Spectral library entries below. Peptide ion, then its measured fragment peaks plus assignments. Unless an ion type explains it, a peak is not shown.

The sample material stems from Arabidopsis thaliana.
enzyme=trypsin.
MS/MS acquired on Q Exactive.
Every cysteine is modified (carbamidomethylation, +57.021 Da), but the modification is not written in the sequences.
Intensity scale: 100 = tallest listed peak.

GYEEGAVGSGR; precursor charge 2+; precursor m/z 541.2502
```
• 84.05: I = 22 imm E-H2O
• 102.06: I = 17 imm E
• 112.09: I = 9 imm R-NH3
• 136.08: I = 89 imm Y
• 158.09: I = 8 y1-NH3
• 175.12: I = 28 y1
• 193.10: I = 100 a2
• 221.09: I = 22 b2
• 241.08: I = 6 int(EE-H2O)
• 259.09: I = 4 int(EE)
• 376.19: I = 37 y4
• 475.26: I = 20 y5
• 546.30: I = 4 y6
• 603.32: I = 42 y7
• 714.36: I = 3 y8-H2O
• 732.37: I = 29 y8
• 861.41: I = 20 y9
```
Chance of being right: 99%

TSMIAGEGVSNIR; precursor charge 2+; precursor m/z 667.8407
```
• 104.05: I = 100 imm M
• 158.09: I = 7 y1-NH3
• 161.09: I = 4 a2
• 171.08: I = 8 b2-H2O
• 175.12: I = 40 y1
• 189.09: I = 23 b2
• 217.14: I = 20 int(MI-CO)
• 245.13: I = 4 int(MI)
• 302.12: I = 45 b3-H2O
• 320.13: I = 16 b3
• 433.22: I = 6 b4
• 489.28: I = 10 y4
• 645.37: I = 30 y6
• 774.41: I = 7 y7
• 831.43: I = 68 y8
• 902.47: I = 94 y9
• 1015.55: I = 21 y10
```
Chance of being right: 99%

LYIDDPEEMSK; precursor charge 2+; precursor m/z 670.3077
```
• 129.10: I = 7 y1-H2O
• 136.08: I = 100 imm Y
• 147.11: I = 2 y1
• 199.11: I = 3 int(PE-CO)
• 227.10: I = 10 int(PE)
• 234.14: I = 6 y2
• 249.16: I = 73 a2
• 277.15: I = 23 b2
• 344.15: I = 2 int(IDD)
• 356.15: I = 21 int(PEE)
• 365.19: I = 10 y3
• 471.17: I = 3 int(DPEE)
• 476.22: I = 2 y4-H2O
• 487.19: I = 4 int(PEEM)
• 494.23: I = 8 y4
• 623.27: I = 2 y5
• 720.32: I = 42 y6
• 835.35: I = 8 y7
• 950.38: I = 11 y8
• 1063.46: I = 11 y9
```
Chance of being right: 99%